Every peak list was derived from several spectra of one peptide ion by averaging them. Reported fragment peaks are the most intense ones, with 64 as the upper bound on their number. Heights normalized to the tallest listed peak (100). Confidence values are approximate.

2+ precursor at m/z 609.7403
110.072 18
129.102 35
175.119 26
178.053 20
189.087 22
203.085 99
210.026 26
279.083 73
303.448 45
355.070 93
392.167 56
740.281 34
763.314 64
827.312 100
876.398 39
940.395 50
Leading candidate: M(+15.99)MISGSM(+15.99)C(+57.02)NR (0.55); alternatively MM(+15.99)ISGSM(+15.99)C(+57.02)NR (0.35)
Too few site-determining ions to place the modification firmly.
Peak identities under the best match: y1 175.119 | y6 740.281 | y7 827.312 | y8 940.395 | b2 279.083 | b3 392.167 | y7-CH4SO 763.314 | y8-CH4SO 876.398

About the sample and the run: Material from Escherichia coli was analysed. Which fragmentation method? HCD.